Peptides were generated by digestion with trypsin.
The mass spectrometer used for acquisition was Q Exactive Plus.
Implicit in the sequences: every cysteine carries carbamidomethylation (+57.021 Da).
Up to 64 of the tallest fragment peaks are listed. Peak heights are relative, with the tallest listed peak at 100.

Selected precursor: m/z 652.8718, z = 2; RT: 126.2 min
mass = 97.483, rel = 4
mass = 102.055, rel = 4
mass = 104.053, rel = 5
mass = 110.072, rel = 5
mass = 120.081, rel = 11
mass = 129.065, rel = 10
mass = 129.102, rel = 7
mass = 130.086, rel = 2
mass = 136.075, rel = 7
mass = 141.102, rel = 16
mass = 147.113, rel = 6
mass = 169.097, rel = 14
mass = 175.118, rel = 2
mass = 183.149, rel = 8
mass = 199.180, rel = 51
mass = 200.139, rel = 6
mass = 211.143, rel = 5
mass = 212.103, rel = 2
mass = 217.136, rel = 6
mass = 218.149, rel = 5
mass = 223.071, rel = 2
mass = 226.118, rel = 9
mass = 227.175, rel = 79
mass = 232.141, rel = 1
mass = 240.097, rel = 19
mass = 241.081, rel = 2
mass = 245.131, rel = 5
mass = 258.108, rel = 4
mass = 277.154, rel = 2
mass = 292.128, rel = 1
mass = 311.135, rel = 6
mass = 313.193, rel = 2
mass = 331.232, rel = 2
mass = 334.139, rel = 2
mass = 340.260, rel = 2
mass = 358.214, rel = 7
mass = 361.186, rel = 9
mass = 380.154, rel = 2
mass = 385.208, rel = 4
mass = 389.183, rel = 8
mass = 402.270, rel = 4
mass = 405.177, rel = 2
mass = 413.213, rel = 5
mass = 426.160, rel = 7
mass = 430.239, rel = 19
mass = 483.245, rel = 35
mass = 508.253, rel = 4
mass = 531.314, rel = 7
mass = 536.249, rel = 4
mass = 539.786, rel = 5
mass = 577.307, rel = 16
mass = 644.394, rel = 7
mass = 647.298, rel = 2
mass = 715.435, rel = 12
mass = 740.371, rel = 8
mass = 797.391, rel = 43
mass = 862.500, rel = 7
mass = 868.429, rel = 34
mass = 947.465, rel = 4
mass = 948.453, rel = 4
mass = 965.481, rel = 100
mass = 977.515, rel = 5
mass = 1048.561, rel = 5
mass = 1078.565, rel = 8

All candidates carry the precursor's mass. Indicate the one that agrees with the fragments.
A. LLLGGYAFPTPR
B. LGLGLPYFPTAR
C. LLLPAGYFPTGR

Answer: C (LLLPAGYFPTGR). Matched b and y ion counts: 7 for A, 1 for B and 13 for C.

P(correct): 99%
Marked peaks:
| m/z | ion |
|---|---|
| 175.118 | y1 |
| 232.141 | y2 |
| 430.239 | y4 |
| 577.307 | y5 |
| 740.371 | y6 |
| 797.391 | y7 |
| 868.429 | y8 |
| 965.481 | y9 |
| 483.245 | y9^2 |
| 1078.565 | y10 |
| 539.786 | y10^2 |
| 227.175 | b2 |
| 340.260 | b3 |
| 413.213 | y4-17 |
| 947.465 | y9-18 |
| 948.453 | y9-17 |
| 199.180 | a2 |
| 129.065 | AG internal |
| 141.102 | PA-28 internal |
| 169.097 | PA internal |
| 183.149 | LP-28 internal |
| 211.143 | LP internal |
| 226.118 | PAG internal |
| 292.128 | AGY internal |
| 389.183 | PAGY internal |
| 536.249 | PAGYF internal |
| 120.081 | immonium F |
| 136.075 | immonium Y |